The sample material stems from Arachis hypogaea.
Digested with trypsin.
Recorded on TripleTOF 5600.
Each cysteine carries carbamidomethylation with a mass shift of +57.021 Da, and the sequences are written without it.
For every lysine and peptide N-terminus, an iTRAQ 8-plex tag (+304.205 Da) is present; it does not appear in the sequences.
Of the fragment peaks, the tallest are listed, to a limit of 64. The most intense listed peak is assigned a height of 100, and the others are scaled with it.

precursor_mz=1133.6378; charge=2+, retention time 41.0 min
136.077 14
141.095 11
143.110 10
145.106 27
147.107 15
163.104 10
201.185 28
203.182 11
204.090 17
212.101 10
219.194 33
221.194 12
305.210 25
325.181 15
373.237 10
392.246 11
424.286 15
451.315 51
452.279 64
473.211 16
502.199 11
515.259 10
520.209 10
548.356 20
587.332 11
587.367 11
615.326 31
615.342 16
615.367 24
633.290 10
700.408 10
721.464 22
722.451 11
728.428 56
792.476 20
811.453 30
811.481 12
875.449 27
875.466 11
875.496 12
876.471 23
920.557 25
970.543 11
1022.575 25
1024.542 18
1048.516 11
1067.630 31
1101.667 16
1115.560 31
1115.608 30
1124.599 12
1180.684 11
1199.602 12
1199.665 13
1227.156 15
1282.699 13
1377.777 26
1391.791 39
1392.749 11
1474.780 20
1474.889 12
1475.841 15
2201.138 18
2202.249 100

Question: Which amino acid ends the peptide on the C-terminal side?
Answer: K, that is, lysine.

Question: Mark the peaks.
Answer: 136.08 (Y immonium), 305.21 (tag ion), 424.29 (a1+), 451.32 (y1+), 452.28 (b1+), 615.34 (b2+), 721.46 (y5+), 728.43 (b3+), 792.48 (y6+), 875.47 (b4+), 920.56 (y8+), 1067.63 (y9+), 1180.68 (y10+), 1199.67 (b7+), 1391.79 (y12+), 1474.78 (b10+)

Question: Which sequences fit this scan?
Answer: FYIM[+15.9949]PNIFGAAGGGVK
Estimated confidence: 0.99
Also possible: none in contention

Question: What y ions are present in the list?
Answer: y1, y5, y6, y8, y9, y10 and y12.